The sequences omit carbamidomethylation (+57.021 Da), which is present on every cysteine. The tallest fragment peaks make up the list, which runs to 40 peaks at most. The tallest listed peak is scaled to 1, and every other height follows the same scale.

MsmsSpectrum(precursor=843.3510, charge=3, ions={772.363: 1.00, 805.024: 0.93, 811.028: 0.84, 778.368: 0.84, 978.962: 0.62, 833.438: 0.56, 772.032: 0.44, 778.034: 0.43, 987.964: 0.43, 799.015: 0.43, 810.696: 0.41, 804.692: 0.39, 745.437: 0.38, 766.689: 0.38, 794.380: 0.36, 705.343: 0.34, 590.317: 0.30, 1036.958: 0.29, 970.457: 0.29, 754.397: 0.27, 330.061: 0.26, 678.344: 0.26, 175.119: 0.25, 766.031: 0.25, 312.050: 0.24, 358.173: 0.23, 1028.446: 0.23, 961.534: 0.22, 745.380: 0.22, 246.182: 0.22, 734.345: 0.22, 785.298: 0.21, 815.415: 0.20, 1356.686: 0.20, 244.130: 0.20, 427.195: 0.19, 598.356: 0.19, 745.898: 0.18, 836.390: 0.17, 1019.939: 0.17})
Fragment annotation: no ion series assigned
Peptide candidates: no peptide assigned

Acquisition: The study's record names Saccharomyces cerevisiae and Homo sapiens. Conditions of this sample: extract: phosphopeptides (Fe(III)-IMAC enrichment). Instrument for these spectra: Orbitrap Fusion Lumos.